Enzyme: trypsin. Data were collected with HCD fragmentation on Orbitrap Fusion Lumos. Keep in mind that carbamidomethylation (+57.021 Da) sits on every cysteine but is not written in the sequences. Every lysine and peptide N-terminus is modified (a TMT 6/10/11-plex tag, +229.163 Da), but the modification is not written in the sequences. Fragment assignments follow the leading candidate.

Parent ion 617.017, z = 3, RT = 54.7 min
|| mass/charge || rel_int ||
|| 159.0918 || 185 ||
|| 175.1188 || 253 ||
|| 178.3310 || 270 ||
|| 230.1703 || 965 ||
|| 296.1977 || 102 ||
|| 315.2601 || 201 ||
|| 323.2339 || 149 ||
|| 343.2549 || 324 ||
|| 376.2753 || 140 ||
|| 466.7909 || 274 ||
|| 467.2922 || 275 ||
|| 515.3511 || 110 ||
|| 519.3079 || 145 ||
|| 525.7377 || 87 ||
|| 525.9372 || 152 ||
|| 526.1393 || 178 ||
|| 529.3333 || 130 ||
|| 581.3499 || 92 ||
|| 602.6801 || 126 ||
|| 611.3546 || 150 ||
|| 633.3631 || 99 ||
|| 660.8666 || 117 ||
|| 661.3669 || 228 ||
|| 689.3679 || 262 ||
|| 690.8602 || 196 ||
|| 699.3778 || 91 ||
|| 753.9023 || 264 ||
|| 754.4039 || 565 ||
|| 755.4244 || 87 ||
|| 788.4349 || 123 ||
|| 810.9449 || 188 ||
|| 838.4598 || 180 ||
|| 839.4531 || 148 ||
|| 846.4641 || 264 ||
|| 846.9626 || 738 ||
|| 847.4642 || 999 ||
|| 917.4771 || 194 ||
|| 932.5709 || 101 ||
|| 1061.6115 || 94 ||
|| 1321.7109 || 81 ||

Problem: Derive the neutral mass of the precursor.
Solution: In daltons, 1848.029, from (m/z − 1.00728) × 3.

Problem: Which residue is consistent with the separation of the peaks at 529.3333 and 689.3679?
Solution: The spacing of 160.0346 matches cysteine (C) with carbamidomethylation, whose residue mass is 160.0306.

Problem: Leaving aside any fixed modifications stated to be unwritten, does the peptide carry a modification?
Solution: Modifications to report: none.

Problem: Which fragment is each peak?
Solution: y1 175.12, y3^2 323.23, y6 932.57, y6^2 466.79, y7 1061.61, y9^2 660.87, y10^2 753.90, b1 343.25, b2 529.33, b3 689.37, b4 788.43, b5 917.48, y2-NH3 515.35, a1 315.26, a3 661.37, Imm-W 159.09, whole tag 230.17, y6^2 isotope 467.29

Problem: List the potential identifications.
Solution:
#1 LWCVETGEIKR - almost certain